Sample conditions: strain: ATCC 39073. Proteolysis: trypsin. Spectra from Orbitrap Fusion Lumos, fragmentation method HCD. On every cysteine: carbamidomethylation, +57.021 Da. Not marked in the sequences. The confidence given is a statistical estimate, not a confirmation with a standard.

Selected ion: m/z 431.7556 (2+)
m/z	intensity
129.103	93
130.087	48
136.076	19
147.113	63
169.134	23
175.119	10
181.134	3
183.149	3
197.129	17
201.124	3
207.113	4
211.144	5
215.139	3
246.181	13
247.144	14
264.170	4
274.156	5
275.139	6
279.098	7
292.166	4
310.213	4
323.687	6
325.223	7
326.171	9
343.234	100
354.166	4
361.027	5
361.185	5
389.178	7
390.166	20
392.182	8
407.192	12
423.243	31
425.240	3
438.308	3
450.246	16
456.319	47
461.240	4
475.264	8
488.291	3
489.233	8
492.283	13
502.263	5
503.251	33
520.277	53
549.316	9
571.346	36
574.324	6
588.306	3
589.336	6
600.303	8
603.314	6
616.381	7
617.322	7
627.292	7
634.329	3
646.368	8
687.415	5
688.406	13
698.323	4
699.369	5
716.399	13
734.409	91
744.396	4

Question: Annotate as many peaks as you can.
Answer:
* 147.113 = y1
* 246.181 = y2
* 343.234 = y3
* 456.319 = y4
* 571.346 = y5
* 734.409 = y6
* 292.166 = b2
* 407.192 = b3
* 520.277 = b4
* 716.399 = b6
* 129.103 = y1-H2O
* 130.087 = y1-NH3
* 325.223 = y3-H2O
* 438.308 = y4-H2O
* 274.156 = b2-H2O
* 275.139 = b2-NH3
* 389.178 = b3-H2O
* 390.166 = b3-NH3
* 502.263 = b4-H2O
* 503.251 = b4-NH3
* 600.303 = b5-NH3
* 699.369 = b6-NH3
* 264.170 = a2
* 492.283 = a4
* 688.406 = a6
* 423.243 = precursor-NH3²⁺
* 169.134 = int. PV-CO
* 183.149 = int. LP-CO
* 197.129 = int. PV
* 211.144 = int. LP
* 279.098 = int. YD
* 310.213 = int. LPV
* 326.171 = int. DLP
* 392.182 = int. YDL
* 425.240 = int. DLPV
* 489.233 = int. YDLP
* 136.076 = Y immonium

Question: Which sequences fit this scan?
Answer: KYDLPVK 99%

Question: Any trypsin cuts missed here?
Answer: 1 left uncut: after K1.

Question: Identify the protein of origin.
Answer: Leucine--tRNA ligase (leuS, Q2RKZ1), residues 354 to 360.